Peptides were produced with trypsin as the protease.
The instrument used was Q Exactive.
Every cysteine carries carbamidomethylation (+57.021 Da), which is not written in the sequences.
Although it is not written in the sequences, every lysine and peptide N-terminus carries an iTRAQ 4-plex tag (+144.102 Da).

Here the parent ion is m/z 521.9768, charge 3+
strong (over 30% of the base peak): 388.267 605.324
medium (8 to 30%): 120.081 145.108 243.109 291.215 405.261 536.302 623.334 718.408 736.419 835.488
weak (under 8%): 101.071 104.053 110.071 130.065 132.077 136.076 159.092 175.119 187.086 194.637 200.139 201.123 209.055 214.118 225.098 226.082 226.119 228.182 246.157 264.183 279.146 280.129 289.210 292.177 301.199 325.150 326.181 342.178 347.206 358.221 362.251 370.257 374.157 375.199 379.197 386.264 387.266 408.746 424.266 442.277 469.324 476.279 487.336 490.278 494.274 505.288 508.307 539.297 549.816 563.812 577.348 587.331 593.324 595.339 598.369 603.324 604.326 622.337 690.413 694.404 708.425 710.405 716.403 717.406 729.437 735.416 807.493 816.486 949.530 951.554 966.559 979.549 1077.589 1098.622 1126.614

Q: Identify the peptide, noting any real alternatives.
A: FLMSLVNQVPK (0.99)

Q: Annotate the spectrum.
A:
Q immonium 101.071
M immonium 104.053
F immonium 120.081
cleaved tag 145.108
y(2)^2 194.637
int. SL 201.123
int. VN 214.118
int. NQ 243.109
a(1) 264.183
y(1) 291.215
b(1) 292.177
int. VNQ 342.178
y(2)-H2O 370.257
y(2) 388.267
b(2) 405.261
y(3)-H2O 469.324
y(3) 487.336
a(3) 508.307
b(3) 536.302
a(4) 595.339
y(4)-NH3 598.369
b(4)-H2O 605.324
b(4) 623.334
a(5) 708.425
b(5)-H2O 718.408
y(5) 729.437
b(5) 736.419
a(6) 807.493
b(6) 835.488
b(7) 949.530
b(8) 1077.589